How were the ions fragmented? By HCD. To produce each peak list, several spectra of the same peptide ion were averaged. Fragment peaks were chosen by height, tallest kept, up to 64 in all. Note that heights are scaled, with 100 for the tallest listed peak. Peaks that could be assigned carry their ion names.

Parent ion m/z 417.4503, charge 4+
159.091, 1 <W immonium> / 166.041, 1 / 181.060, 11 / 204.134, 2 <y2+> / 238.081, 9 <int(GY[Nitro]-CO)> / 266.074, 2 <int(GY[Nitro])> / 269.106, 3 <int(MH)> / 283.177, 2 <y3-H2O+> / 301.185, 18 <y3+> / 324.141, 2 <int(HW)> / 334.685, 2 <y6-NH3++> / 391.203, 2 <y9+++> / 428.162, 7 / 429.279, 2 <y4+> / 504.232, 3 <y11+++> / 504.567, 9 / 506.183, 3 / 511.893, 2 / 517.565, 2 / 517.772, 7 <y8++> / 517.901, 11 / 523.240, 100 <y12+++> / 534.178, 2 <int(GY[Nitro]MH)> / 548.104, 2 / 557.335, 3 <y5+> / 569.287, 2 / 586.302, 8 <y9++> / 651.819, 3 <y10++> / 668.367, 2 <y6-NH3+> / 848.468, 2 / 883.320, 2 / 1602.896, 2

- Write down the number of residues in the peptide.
  13 amino acid residues.

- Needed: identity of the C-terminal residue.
  Lysine (K)

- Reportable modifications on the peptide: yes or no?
  Yes, modified as follows: nitration on Y3.

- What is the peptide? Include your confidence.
  VGY[Nitro]MHWYQQKPGK
ID confidence: 99%